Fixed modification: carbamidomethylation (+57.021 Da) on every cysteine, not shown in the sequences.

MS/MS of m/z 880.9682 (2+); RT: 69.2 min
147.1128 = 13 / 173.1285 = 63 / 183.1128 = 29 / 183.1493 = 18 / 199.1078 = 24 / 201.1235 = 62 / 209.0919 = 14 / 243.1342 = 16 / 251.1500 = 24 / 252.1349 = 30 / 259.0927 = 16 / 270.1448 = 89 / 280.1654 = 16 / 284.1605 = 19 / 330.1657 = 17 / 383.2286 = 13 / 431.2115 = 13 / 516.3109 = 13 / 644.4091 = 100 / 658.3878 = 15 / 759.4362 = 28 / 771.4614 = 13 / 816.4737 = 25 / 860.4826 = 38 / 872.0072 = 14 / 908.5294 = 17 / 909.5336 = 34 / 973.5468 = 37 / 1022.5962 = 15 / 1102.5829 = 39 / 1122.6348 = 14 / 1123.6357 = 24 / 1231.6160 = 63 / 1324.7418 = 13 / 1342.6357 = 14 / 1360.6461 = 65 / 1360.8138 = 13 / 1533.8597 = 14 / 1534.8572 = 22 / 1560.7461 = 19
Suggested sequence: VTSLEEELTDLRVEK
Probability correct: 0.90
Alternatives: none
Chemical formula: C75H129N19O29 | Monoisotopic mass: 1759.9204 Da | Precursor mass error: +0.8 ppm | Bonds covered: 5 of 14 | Source protein: FK506-binding protein 15 (FKBP15, Q5T1M5) | Residues: 722-736 | Organism: Homo sapiens | Measured neutral mass: 1759.922 Da | Residues whose order the peaks leave open: V1-T2, S3-L8, L11-E14
Annotation:
147.1128 = 13 = y1 / 173.1285 = 63 = a2 / 183.1128 = 29 = b2-H2O / 183.1493 = 18 = none / 199.1078 = 24 = none / 201.1235 = 62 = b2 / 209.0919 = 14 = none / 243.1342 = 16 = none / 251.1500 = 24 = none / 252.1349 = 30 = none / 259.0927 = 16 = none / 270.1448 = 89 = b3-H2O / 280.1654 = 16 = none / 284.1605 = 19 = none / 330.1657 = 17 = internal SLE / 383.2286 = 13 = b4-H2O / 431.2115 = 13 = internal TSLE / 516.3109 = 13 = none / 644.4091 = 100 = y5 / 658.3878 = 15 = none / 759.4362 = 28 = y6 / 771.4614 = 13 = none / 816.4737 = 25 = none / 860.4826 = 38 = y7 / 872.0072 = 14 = none / 908.5294 = 17 = none / 909.5336 = 34 = none / 973.5468 = 37 = none / 1022.5962 = 15 = none / 1102.5829 = 39 = none / 1122.6348 = 14 = none / 1123.6357 = 24 = none / 1231.6160 = 63 = none / 1324.7418 = 13 = none / 1342.6357 = 14 = none / 1360.6461 = 65 = none / 1360.8138 = 13 = none / 1533.8597 = 14 = none / 1534.8572 = 22 = none / 1560.7461 = 19 = none

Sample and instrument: The sample comes from Homo sapiens. Recorded for this sample: clinical group: histologically normal; time: adult; material: CD8+ T cells; extract: basic reversed-phase peptide fractionation; method: basic reversed-phase fractionation, LTQ Orbitrap Elite; fraction: 03. Proteolytic enzyme: trypsin. The fragments were produced by HCD.